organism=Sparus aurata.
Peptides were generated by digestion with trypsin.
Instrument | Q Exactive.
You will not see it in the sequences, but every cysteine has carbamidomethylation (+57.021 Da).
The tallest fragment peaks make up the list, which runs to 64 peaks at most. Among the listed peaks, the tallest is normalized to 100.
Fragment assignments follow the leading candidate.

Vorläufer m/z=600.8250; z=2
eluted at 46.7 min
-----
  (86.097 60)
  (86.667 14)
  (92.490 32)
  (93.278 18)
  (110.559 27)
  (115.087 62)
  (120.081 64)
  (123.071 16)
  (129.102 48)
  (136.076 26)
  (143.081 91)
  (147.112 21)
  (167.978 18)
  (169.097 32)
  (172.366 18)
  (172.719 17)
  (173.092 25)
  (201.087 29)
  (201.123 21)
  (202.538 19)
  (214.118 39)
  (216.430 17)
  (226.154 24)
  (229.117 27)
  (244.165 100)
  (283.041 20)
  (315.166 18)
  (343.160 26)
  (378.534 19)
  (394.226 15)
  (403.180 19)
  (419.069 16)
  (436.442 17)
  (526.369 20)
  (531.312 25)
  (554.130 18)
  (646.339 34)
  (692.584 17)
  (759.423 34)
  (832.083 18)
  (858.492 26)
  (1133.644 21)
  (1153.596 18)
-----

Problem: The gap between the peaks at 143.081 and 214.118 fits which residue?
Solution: The interval measures 71.037 and matches alanine (A), residue mass 71.037.

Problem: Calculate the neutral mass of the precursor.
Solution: Take the m/z, subtract 1.00728, multiply what remains by 2, and you get 1199.635 Da.

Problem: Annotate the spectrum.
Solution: 147.11 (y1 +K) | 244.17 (y2 +P) | 531.31 (y5 +STV) | 646.34 (y6 +D) | 759.42 (y7 +I) | 858.49 (y8 +V) | 143.08 (b2 +AA) | 214.12 (b3 +A) | 343.16 (b4 +E) | 129.10 (y1-H2O) | 226.15 (y2-H2O) | 115.09 (a2) | 315.17 (a4) | 173.09 (internal AE-CO) | 201.09 (internal AE) | 201.12 (internal TV) | 229.12 (internal EV) | 403.18 (internal DSTV) | 86.10 (imm L/I)

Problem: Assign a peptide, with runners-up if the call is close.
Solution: AAAEVIDSTVPK
ID confidence: very strong

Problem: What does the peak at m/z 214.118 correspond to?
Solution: m/z 214.118 is due to b3, that is, the first 3 residues (AAA), charge 1+.

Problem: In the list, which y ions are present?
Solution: y1, y2, y5, y6, y7 and y8.

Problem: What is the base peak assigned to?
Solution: m/z 244.165 corresponds to y2, i.e. the last 2 residues (PK), charge 1+.

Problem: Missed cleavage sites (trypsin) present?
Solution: No missed cleavages.